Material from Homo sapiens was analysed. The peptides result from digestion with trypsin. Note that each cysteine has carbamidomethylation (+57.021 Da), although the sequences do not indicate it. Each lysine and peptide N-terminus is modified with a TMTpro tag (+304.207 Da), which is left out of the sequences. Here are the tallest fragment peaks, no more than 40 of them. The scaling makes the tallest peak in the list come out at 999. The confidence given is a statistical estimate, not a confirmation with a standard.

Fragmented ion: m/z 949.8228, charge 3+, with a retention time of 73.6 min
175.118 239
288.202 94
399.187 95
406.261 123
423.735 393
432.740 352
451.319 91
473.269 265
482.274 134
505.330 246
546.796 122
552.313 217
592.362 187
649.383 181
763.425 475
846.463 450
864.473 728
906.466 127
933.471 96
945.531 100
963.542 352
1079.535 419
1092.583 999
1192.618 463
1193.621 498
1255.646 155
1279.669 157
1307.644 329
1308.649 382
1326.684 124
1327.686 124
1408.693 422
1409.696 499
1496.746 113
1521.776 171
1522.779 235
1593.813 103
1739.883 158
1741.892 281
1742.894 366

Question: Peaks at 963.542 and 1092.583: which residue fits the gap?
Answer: Gap: 129.041 | Match: glutamate (E) | Residue mass: 129.043

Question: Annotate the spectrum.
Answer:
y1: 175.118
y2: 288.202
y4: 552.313
y9: 1079.535
y10: 1192.618
y11: 1307.644
y12: 1408.693
y13: 1521.776
b1: 406.261
b2: 505.330
b3: 592.362
b4: 649.383
b5: 763.425
b6: 864.473
b7: 963.542
b8: 1092.583
b9: 1255.646
b10: 1326.684
y8-17: 933.471
b6-18: 846.463
b7-18: 945.531
int(EPAT): 399.187
y10 isotope: 1193.621
y11 isotope: 1308.649
b10 isotope: 1327.686
y12 isotope: 1409.696
y13 isotope: 1522.779

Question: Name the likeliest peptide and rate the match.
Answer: TVSGNTVEYALTDLEPATEYTLR
Conf.: almost certain, 99%
Other possibilities: -

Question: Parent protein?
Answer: Tenascin (TNC, P24821), residues 1844 to 1866.

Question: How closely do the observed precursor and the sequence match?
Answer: m/z calculated: 949.8243. Resulting error: -1.6 ppm.